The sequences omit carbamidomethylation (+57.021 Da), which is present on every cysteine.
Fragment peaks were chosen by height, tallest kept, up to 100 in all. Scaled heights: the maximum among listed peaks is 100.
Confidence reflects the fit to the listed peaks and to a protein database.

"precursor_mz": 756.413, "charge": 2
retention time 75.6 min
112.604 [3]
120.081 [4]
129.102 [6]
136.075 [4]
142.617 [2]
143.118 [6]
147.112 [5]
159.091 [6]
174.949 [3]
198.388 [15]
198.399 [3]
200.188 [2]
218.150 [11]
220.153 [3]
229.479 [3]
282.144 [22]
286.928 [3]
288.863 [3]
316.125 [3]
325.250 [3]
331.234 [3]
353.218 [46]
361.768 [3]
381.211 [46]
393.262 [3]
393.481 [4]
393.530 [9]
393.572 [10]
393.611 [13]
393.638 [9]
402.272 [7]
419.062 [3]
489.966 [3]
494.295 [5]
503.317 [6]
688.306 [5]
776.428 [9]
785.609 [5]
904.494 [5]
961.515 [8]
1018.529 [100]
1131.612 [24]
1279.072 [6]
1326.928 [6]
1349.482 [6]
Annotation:
147.112,y(1) +K
218.150,y(2) +A
331.234,y(3) +I
402.272,y(4) +A
503.317,y(5) +T
776.428,y(7) +WS
904.494,y(9) +GA
961.515,y(10) +G
1018.529,y(11) +G
1131.612,y(12) +L
282.144,b(3) +(-17.03)-QVA
381.211,b(4) +V
494.295,b(5) +L
129.102,y(1)-H2O
353.218,a(4)
159.091,W immonium
Ranking: {"(-17.03)-QVAVLGGGAWSTAIAK": "99%"}
Modifications: cyclisation to pyroglutamate on the N-terminus
Calculated monoisotopic mass: 1510.8144 Da
Explained intensity: 68%
Residues whose order the peaks leave open: Q1-A3, G8-A9, W10-S11

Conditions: The biological source of the sample is Schistosoma mansoni. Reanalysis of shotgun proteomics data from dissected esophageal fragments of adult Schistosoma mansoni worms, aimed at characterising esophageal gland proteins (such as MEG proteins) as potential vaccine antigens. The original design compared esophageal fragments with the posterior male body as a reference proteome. Recorded for this sample: material: esophageal fragment of adult worm; time: adult, 45 days after mouse infection. Protease: trypsin. Run on Q Exactive HF.